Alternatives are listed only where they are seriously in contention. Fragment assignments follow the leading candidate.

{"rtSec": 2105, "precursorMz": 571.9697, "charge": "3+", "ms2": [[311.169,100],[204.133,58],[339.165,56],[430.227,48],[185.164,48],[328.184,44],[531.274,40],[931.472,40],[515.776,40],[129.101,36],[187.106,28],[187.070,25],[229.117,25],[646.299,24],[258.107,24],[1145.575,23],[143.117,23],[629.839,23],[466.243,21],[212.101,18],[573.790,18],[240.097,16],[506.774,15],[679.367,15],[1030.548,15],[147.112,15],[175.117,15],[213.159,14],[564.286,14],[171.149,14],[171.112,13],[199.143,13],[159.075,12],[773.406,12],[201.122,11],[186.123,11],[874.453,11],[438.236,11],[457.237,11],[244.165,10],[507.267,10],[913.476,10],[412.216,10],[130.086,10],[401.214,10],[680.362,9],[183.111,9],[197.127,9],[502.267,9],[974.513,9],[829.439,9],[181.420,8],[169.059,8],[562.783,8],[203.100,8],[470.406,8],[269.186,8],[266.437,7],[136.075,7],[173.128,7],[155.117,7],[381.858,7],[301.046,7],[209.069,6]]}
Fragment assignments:
147.112: y1 +K
204.133: y2 +G
430.227: y4 +PE
531.274: y5 +T
773.406: y7 +NK
874.453: y8 +T
931.472: y9 +G
466.243: y9^2+
1030.548: y10 +V
515.776: y10^2+
1145.575: y11 +D
679.367: y13^2+ +VI
187.070: b2 +EG
258.107: b3 +A
129.101: y1-H2O
130.086: y1-NH3
186.123: y2-H2O
187.106: y2-NH3
412.216: y4-H2O
913.476: y9-H2O
457.237: y9-H2O^2+
506.774: y10-H2O^2+
507.267: y10-NH3^2+
564.286: y11-H2O^2+
169.059: b2-H2O
240.097: b3-H2O
339.165: b4-H2O
438.236: b5-H2O
159.075: a2
143.117: internal-AV-CO
171.112: internal-AV
171.149: internal-VV-CO
185.164: internal-VI-CO
199.143: internal-VV
201.122: internal-ID-CO
213.159: internal-VI
229.117: internal-ID
328.184: internal-VID
401.214: internal-GTNK
Putative peptide: EGAVVIDVGTNKTPEGK 99%
Molecular formula: C73H124N20O27
Theoretical neutral mass: 1712.8945 Da
Error: -4.2 ppm
Bonds covered: 12 of 16
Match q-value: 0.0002
Protein: Bifunctional protein FolD (folD, A0A0K2G8C4)
Location: 223-239
Neutral mass: 1712.887 Da
Order not shown by the fragments: E1-G2, V5-I6, N11-K12, P14-E15

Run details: Sample organism: Nitrospira moscoviensis. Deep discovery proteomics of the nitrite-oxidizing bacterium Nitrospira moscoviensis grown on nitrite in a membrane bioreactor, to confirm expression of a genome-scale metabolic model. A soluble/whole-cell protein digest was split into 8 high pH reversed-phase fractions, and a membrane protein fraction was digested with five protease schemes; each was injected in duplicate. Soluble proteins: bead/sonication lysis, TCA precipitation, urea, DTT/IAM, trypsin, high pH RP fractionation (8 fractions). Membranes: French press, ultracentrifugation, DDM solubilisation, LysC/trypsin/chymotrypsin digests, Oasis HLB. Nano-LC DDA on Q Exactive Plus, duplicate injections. Protease for the digest: trypsin.